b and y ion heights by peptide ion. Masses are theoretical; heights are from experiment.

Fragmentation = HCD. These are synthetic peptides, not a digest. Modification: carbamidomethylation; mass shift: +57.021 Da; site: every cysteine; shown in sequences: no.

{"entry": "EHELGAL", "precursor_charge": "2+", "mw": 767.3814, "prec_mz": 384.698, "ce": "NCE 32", "moz": [132.102,203.139,267.109,396.151,509.235,566.257,637.294], "I": [100.00,13.00,64.01,54.00,6.00,34.01,20.00], "assignment": ["y1","y2","b2","b3","b4","b5","b6"]}

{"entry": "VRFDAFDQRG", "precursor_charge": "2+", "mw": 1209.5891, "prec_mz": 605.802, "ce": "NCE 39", "moz": [232.140,256.177,360.199,475.226,518.272,568.286,589.309,622.294,693.331,736.378,808.358,851.405,955.427,979.463], "I": [5.00,8.00,100.00,4.00,33.01,2.00,17.00,5.00,27.00,9.00,10.00,58.98,18.99,2.00], "assignment": ["y2","b2","y3","y4","b4","b9^2+","b5","y5","y6","b6","y7","b7","y8","b8"]}

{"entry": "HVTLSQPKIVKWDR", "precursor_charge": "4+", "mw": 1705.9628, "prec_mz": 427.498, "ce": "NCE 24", "moz": [175.119,237.135,238.616,269.653,290.146,302.664,333.682,338.182,347.878,352.198,408.740,419.575,446.256,451.266,457.270,472.787,473.282,476.225,490.952,502.798,511.624,521.314,523.975,538.298,552.332,585.343,604.320,616.380,628.859,666.357,685.401,703.389,735.925,816.473,1041.620], "I": [8.00,24.00,11.00,5.00,9.00,2.00,1.00,10.00,23.00,1.00,4.00,6.00,2.00,20.00,5.00,7.00,6.00,45.00,32.01,15.00,5.00,100.00,14.00,15.00,16.00,3.00,7.00,9.00,32.01,9.00,10.00,5.00,5.00,6.00,1.00], "assignment": ["y1","b2","y3^2+","b5^2+","y2","y4^2+","b6^2+","b3","y8^3+","y5^2+","y6^2+","y10^3+","b8^2+","b4","y11^3+","y7^2+","b12^3+","y3","y12^3+","b9^2+","b13^3+","y8^2+","y13^3+","b5","b10^2+","y9^2+","y4","b11^2+","y10^2+","b6","y11^2+","y5","y12^2+","y6","y8"]}

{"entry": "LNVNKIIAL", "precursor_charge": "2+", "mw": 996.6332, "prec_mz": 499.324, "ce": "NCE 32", "moz": [132.102,203.139,228.134,327.203,569.341,682.425,770.513,795.509,866.546], "I": [60.01,66.02,100.00,22.00,38.99,96.00,20.00,24.00,28.00], "assignment": ["y1","y2","b2","b3","b5","b6","y7","b7","b8"]}

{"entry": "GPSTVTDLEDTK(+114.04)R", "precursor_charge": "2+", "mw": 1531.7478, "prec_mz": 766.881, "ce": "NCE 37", "moz": [155.081,175.119,242.114,343.161,417.257,442.230,518.305,633.331,762.374,875.458,990.485,1091.533,1190.601,1291.649,1378.681], "I": [29.00,22.00,14.00,6.00,5.00,2.00,50.98,24.00,25.00,56.01,37.01,100.00,32.01,13.00,16.00], "assignment": ["b2","y1","b3","b4","y2","b5","y3","y4","y5","y6","y7","y8","y9","y10","y11"]}

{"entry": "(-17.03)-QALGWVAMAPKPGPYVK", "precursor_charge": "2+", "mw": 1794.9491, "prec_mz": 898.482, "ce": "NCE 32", "moz": [147.113,246.181,296.160,353.182,443.263,478.782,506.297,539.261,544.302,563.319,579.821,629.355,638.330,660.372,709.367,722.394,750.905,788.466,807.447,840.407,885.519,911.444,956.556,1087.597,1158.634,1257.702,1443.782], "I": [8.00,5.00,20.00,41.99,2.00,2.00,8.00,100.00,2.00,3.00,8.00,10.00,45.00,93.99,26.00,3.00,2.00,5.00,1.00,2.00,52.00,1.00,31.01,25.00,52.98,23.00,1.00], "assignment": ["y1","y2","b3","b4","y8^2+","y9^2+","y4","b5","y10^2+","y5","y11^2+","y12^2+","b6","y6","b7","y13^2+","y14^2+","y7","y15^2+","b8","y8","b9","y9","y10","y11","y12","y13"]}

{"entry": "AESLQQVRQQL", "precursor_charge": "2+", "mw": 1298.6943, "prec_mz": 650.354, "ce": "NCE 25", "moz": [132.102,201.087,260.160,288.119,388.219,401.203,450.257,456.749,506.799,520.778,544.320,550.315,584.807,614.836,643.389,657.320,756.389,771.447,899.506,912.490,1012.590,1040.548,1099.622,1168.607], "I": [2.00,35.01,11.00,33.01,9.00,13.00,13.00,2.00,10.00,9.00,100.00,20.00,42.99,3.00,48.00,18.99,26.00,72.02,81.01,33.01,16.00,28.00,34.01,2.00], "assignment": ["y1","b2","y2","b3","y3","b4","y7^2+","b8^2+","y8^2+","b9^2+","y4","y9^2+","b10^2+","y10^2+","y5","b6","b7","y6","y7","b8","y8","b9","y9","b10"]}

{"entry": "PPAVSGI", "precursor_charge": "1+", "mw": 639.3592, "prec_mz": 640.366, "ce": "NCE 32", "moz": [132.102,189.123,195.113,266.150,276.155,365.218,375.224,452.250,509.272,543.314], "I": [6.00,5.00,14.00,62.99,14.00,100.00,7.00,43.99,16.00,66.99], "assignment": ["y1","y2","b2","b3","y3","b4","y4","b5","b6","y6"]}

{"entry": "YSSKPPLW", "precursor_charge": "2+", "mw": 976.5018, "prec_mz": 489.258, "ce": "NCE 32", "moz": [205.097,251.103,318.181,330.671,415.234,466.230,512.287,563.282,640.382,660.335,727.414,773.419,814.446], "I": [37.99,7.00,3.00,5.00,4.00,2.00,100.00,3.00,5.00,2.00,17.00,11.00,21.00], "assignment": ["y1","b2","y2","b6^2+","y3","b4","y4","b5","y5","b6","y6","b7","y7"]}

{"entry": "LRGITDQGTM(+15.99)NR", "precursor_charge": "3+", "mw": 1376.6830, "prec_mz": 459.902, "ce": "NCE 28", "moz": [175.119,218.602,269.126,270.192,271.176,289.162,297.637,327.214,328.690,361.666,392.719,421.230,436.197,440.298,471.754,537.245,541.346,594.266,656.373,722.325,784.431,837.352,841.453], "I": [6.00,3.00,12.00,6.00,10.00,18.99,7.00,3.00,30.00,3.00,7.00,9.00,41.99,47.00,1.00,32.01,39.99,100.00,97.02,7.00,15.00,3.00,7.00], "assignment": ["y1","y3^2+","y4^2+","b2","b5^2+","y2","y5^2+","b3","b6^2+","y6^2+","b7^2+","b8^2+","y3","b4","b9^2+","y4","b5","y5","b6","y6","b7","y7","b8"]}

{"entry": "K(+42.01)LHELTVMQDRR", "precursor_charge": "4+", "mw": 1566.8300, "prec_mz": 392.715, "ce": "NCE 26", "moz": [166.114,175.119,211.132,275.653,284.197,287.656,331.220,353.177,382.719,402.711,421.256,428.887,453.235,466.582,509.777,550.298,574.306,642.828,663.382,764.430], "I": [14.00,8.00,4.00,11.00,4.00,3.00,17.00,45.00,3.00,56.98,27.00,34.01,100.00,21.00,32.01,26.00,31.01,6.00,8.00,4.00], "assignment": ["y2^2+","y1","b3^2+","b4^2+","b2","y4^2+","y2","y5^2+","b6^2+","y6^2+","b3","y10^3+","y7^2+","y11^3+","y8^2+","b4","y4","y10^2+","b5","b6"]}

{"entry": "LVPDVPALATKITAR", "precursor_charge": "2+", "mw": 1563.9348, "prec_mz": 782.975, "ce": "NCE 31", "moz": [175.119,213.160,347.204,425.239,437.279,460.288,521.324,524.308,570.859,588.383,628.372,676.898,689.430,726.433,760.468,873.552,944.589,1041.641,1140.710,1255.737,1352.790], "I": [3.00,6.00,2.00,5.00,2.00,2.00,43.99,4.00,20.00,2.00,2.00,100.00,6.00,2.00,11.00,5.00,5.00,70.02,4.00,2.00,17.00], "assignment": ["y1","b2","y3","b4","y8^2+","y4","y10^2+","b5","y11^2+","y5","y12^2+","y13^2+","y6","y14^2+","y7","y8","y9","y10","y11","y12","y13"]}

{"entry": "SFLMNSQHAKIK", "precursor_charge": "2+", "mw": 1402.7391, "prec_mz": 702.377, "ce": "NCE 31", "moz": [147.113,235.108,260.197,348.192,388.292,459.329,463.264,479.232,528.785,585.327,596.388,658.861,724.446,811.478,925.521,945.425,1016.462,1056.562,1144.557,1169.646], "I": [29.00,100.00,56.01,64.01,11.00,18.01,10.00,3.00,18.99,33.01,21.00,3.00,4.00,27.00,56.01,7.00,10.00,56.01,9.00,21.00], "assignment": ["y1","b2","y2","b3","y3","y4","y8^2+","b4","y9^2+","y10^2+","y5","y11^2+","y6","y7","y8","b8","b9","y9","b10","y10"]}

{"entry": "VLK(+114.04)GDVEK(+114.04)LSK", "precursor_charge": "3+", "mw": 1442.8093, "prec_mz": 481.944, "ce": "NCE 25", "moz": [147.113,213.160,234.145,295.187,314.177,347.229,359.708,363.711,409.243,428.232,455.298,466.756,495.267,549.301,589.367,605.843,616.336,627.346,649.359,672.878,718.409,726.414,817.478,855.457,932.505,989.526], "I": [8.00,17.00,21.00,3.00,3.00,17.00,4.00,2.00,13.00,2.00,10.00,2.00,7.00,6.00,31.01,3.00,100.00,17.00,3.00,42.99,23.00,10.00,4.00,3.00,2.00,6.00], "assignment": ["y1","b2","y2","y4^2+","b5^2+","y3","y5^2+","b6^2+","y6^2+","b7^2+","b3","y7^2+","y8^2+","b8^2+","y4","b9^2+","y9^2+","b5","b10^2+","y10^2+","y5","b6","y6","b7","y7","y8"]}